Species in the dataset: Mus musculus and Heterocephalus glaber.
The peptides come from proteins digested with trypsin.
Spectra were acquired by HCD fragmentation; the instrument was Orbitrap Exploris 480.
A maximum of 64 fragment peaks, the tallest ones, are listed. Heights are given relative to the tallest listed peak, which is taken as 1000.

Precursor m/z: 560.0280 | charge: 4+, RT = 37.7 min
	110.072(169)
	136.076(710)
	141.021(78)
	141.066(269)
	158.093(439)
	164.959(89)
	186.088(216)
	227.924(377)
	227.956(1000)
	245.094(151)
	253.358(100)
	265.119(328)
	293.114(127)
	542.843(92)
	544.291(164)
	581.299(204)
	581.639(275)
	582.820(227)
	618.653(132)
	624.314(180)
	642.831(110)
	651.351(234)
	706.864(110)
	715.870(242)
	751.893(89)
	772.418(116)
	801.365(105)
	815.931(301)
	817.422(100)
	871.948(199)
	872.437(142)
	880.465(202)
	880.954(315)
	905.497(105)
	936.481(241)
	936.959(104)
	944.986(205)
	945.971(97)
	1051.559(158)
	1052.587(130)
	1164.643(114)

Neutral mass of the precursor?
In daltons, 2236.083, from (m/z − 1.00728) × 4.

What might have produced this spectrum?
NAYEESLEHLETFKRENK [high]

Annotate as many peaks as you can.
1051.559: y8, 1164.643: y9, 582.820: y9++, 651.351: y10++, 715.870: y11++, 772.418: y12++, 815.931: y13++, 544.291: y13+++, 880.465: y14++, 944.986: y15++, 186.088: b2, 905.497: y7-NH3, 642.831: y10-NH3++, 706.864: y11-H2O++, 871.948: y14-NH3++, 158.093: a2, 265.119: int. YE-CO, 293.114: int. YE, 110.072: imm(H), 136.076: imm(Y)

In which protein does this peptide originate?
Myosin-6 (Myh6, Q02566, Mus musculus), residues 1488 to 1505 (not unique: other genes encoding it, 4).

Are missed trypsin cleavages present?
2 altogether: after K14 and R15.

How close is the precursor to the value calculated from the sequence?
The expected m/z is 560.0263, making the error +3.1 ppm.